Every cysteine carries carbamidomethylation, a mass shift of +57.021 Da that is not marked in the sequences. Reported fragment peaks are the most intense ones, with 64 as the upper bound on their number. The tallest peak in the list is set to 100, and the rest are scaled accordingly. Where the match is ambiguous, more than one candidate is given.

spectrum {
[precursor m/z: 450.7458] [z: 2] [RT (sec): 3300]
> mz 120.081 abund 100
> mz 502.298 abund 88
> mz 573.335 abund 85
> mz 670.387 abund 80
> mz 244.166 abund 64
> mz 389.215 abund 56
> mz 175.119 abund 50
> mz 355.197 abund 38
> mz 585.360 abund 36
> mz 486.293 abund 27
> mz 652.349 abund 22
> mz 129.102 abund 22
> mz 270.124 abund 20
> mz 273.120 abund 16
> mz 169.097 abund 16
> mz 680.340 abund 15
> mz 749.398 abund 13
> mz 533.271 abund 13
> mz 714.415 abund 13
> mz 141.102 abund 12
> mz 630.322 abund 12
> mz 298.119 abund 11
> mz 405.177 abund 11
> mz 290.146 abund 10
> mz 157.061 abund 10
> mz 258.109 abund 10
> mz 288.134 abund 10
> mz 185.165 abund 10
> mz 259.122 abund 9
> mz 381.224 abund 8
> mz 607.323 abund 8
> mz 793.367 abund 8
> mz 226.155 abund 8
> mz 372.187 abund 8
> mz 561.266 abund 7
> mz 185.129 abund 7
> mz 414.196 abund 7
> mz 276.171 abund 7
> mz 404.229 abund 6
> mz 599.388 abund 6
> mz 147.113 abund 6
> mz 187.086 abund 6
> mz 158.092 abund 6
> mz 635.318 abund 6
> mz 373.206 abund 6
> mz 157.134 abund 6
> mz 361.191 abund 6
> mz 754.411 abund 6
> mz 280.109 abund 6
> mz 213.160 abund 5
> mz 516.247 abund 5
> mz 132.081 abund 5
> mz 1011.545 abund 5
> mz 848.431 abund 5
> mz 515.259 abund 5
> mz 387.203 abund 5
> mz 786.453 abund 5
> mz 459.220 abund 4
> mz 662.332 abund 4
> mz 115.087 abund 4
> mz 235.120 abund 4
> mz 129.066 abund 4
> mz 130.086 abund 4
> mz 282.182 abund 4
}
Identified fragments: 147.113 y1; 244.166 y2; 373.206 y3; 486.293 y4; 585.360 y5; 129.102 y1-H2O; 130.086 y1-NH3; 226.155 y2-H2O; 355.197 y3-H2O; 754.411 y6-NH3; 298.119 b2-H2O; 288.134 a2; 387.203 a3
Suggested sequence: EWVIEPK (prob. 99%)
PTMs: none
Molecular formula: C43H65N9O12
Mass error: +2.0 ppm
Explained intensity: 22%
Cleavages seen: 5 of 6
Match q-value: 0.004
Order not shown by the fragments: E1-W2
Further peaks fit a co-eluting peptide: FKQEFPAIVDR, charge 3, m/z 450.58; its peaks: 175.119 y1; 276.171 b2; 290.146 y2; 389.215 y3; 404.229 b3; 502.298 y4; 533.271 b4; 573.335 y5; 670.387 y6; 680.340 b5; 848.431 b7

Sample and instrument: Protein cleavage by trypsin. Analysis was carried out on Orbitrap Exploris 480.